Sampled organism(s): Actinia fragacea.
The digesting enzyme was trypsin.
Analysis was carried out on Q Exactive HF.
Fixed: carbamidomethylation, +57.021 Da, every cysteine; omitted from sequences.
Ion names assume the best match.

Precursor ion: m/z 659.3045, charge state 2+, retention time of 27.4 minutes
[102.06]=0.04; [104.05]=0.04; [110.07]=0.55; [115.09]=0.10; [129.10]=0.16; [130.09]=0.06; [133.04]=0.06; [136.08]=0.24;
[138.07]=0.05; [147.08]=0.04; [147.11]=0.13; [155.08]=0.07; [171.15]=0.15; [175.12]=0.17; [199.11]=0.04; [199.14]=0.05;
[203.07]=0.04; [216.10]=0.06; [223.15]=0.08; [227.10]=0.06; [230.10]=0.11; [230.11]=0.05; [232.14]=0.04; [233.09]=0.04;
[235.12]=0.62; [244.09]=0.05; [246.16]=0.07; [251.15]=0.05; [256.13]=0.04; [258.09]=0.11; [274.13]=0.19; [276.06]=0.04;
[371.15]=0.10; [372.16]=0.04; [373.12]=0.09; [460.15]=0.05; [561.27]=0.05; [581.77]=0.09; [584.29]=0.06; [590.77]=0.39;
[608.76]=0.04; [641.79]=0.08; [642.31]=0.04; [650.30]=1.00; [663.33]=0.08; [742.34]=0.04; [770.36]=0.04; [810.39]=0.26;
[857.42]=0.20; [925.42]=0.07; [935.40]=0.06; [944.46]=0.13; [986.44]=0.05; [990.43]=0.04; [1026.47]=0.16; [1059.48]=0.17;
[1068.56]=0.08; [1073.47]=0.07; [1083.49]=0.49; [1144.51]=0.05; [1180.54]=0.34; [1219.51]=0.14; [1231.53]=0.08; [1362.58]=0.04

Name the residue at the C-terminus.
R = arginine.

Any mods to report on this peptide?
None.

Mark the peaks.
* 175.12 = y_1
* 232.14 = y_2
* 663.33 = y_6
* 810.39 = y_7
* 925.42 = y_8
* 1026.47 = y_9
* 1083.49 = y_10
* 1180.54 = y_11
* 590.77 = y_11(2+)
* 235.12 = b_2
* 581.77 = y_11-H2O(2+)
* 274.13 = b_3-H2O
* 650.30 = precursor-H2O(2+)
* 155.08 = int(PG)
* 256.13 = int(PGT)
* 371.15 = int(PGTD)
* 110.07 = H immonium
* 133.04 = C(cam) immonium

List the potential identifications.
HPGTDFSCLAGR - confident

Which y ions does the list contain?
y1, y2, y6, y7, y8, y9, y10 and y11.